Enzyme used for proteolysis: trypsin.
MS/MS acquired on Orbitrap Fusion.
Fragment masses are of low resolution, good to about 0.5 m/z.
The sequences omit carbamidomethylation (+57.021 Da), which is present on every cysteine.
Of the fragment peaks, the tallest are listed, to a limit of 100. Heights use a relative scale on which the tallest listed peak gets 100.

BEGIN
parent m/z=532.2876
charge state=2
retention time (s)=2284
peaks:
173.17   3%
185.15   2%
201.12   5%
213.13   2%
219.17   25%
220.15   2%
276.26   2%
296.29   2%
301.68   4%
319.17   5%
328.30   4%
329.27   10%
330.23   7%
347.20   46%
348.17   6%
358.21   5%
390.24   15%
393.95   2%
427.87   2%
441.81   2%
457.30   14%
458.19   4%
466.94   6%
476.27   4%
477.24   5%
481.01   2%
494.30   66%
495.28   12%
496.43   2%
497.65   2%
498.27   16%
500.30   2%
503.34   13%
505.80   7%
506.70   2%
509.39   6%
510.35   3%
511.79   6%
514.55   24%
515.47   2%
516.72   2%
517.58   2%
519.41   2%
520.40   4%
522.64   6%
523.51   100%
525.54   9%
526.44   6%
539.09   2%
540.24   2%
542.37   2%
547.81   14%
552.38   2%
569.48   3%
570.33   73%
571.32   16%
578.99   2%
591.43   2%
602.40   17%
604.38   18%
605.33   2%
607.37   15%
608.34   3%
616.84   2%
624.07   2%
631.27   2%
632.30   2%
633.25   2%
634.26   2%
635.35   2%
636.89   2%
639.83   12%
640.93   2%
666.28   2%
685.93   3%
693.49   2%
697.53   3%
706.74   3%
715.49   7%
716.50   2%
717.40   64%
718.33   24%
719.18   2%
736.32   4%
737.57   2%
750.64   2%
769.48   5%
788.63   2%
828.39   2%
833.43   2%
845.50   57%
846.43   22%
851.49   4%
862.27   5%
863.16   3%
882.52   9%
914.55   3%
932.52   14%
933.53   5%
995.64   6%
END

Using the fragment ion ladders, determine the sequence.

The precursor at m/z 532.2876 with charge 2+ has a neutral mass of 1062.561 Da.

y ladder, read from the C-terminal end, beginning with water plus a proton (19.018):
y2 219.17: +200.15 = a gap that fits A + E, or L/I + S, or T + V (order open)
y3 347.20: +128.03 = K/Q
y4 494.30: +147.10 = F
y5 607.37: +113.07 = L/I
y7 851.49: +244.12 = a gap that fits D + E, or F + P, or L/I + M, or M(+15.99) + P (order open)
From the final y ion to the full peptide (MH+): 212.08 = a gap that fits D + P, or L/I + V (order open)

b series, N-terminal end first, starting from the mass of a proton (1.007):
b2 213.13: +212.12 = a gap that fits D + P, or L/I + V (order open)
b3 328.30: +115.17 = D
b4 457.30: +129.00 = E
b5 570.33: +113.03 = L/I
b6 717.40: +147.07 = F
b7 845.50: +128.10 = K/Q
b8 932.52: +87.02 = S
From: last b ion; to: whole peptide (MH+ - H2O); difference: 113.04 = L/I

Reading, N- to C-terminus: [212.12 Da]DELF(K/Q)SL (unresolved stretches are given as masses). I and L are not distinguished.

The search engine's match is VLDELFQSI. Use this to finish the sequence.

212.12 Da is VL, whose residues add up to 212.152.
Peptide mass: 1062.560 Da (calculated).

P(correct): 0.99
Marked peaks: a2 = 185.15, y2-H2O = 201.12, b2 = 213.13, y2 = 219.17, b3 = 328.30, y3-H2O = 329.27, y3 = 347.20, b4 = 457.30, b4 iso1 = 458.19, y4-H2O = 476.27, y4-NH3 = 477.24, y4 = 494.30, y4 iso1 = 495.28, precursor-H2O++ = 523.51, b5-H2O = 552.38, b5 = 570.33, b5 iso1 = 571.32, y5 = 607.37, y5 iso1 = 608.34, b6 = 717.40, b6 iso1 = 718.33, b7-NH3 = 828.39, b7 = 845.50, b7 iso1 = 846.43, y7 = 851.49, b8-H2O = 914.55, b8 = 932.52, b8 iso1 = 933.53